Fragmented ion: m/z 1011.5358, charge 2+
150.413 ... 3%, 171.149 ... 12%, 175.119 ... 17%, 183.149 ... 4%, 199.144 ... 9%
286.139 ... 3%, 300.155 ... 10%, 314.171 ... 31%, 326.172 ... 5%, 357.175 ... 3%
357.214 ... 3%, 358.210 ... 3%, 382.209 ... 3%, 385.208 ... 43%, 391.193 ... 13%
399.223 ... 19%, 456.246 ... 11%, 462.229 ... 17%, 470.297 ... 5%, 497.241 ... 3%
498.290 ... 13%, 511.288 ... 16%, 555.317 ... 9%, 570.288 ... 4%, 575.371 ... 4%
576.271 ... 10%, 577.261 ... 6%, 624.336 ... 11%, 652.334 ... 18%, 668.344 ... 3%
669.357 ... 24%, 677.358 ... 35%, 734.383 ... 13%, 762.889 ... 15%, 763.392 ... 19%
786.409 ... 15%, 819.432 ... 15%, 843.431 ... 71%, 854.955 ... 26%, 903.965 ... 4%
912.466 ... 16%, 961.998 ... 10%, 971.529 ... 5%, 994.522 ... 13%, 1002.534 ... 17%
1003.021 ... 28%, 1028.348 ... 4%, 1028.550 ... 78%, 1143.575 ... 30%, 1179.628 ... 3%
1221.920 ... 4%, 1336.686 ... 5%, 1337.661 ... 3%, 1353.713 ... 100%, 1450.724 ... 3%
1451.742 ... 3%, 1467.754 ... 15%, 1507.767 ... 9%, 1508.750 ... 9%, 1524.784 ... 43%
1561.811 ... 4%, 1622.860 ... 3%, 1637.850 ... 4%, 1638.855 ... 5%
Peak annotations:
y1+: 175.12
y3+: 391.19
y4+: 462.23
y5+: 576.27
y7+: 786.41
y8+: 843.43
y9+: 971.53
y10+: 1028.55
y11+: 1143.58
y13+: 1353.71
y13++: 677.36
y14+: 1467.75
y14++: 734.38
y15+: 1524.78
y15++: 762.89
y16+: 1637.85
y16++: 819.43
y17++: 854.96
y18++: 912.47
y19++: 962.00
b2+: 199.14
b3+: 314.17
b4+: 385.21
b5+: 498.29
b6+: 555.32
b7+: 669.36
b10+: 994.52
b12+: 1179.63
y13-NH3+: 1336.69
y14-NH3+: 1450.72
y15-NH3+: 1507.77
b7-NH3+: 652.33
a2+: 171.15
a4+: 357.21
a5+: 470.30
prec-H2O++: 1002.53
prec-NH3++: 1003.02
internal-VDA: 286.14
internal-DAL: 300.16
internal-PID: 326.17
internal-DALG: 357.18
internal-LGNP: 382.21
internal-VDAL: 399.22
internal-PIDGK: 511.29
y15++ isotope: 763.39
y16+ isotope: 1638.86
Potential peptides:
1. VVDALGNPIDGKGPLNASER (prob. 0.99)
Monoisotopic mass: 2021.0542 Da
Precursor error: +1.4 ppm
From protein: ATP synthase subunit alpha (atpA, A1B8N8)
Position in protein: 107-126
Protein's organism: Paracoccus denitrificans
Neutral mass: 2021.057 Da

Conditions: Sample from Paracoccus denitrificans SD1. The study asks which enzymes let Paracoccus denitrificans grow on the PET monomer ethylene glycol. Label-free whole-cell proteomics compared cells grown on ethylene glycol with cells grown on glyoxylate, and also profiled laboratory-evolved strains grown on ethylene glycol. Sample details: material: cells. Enzyme: trypsin. The fragmentation method was HCD, and the measurements were made on Orbitrap Exploris 480.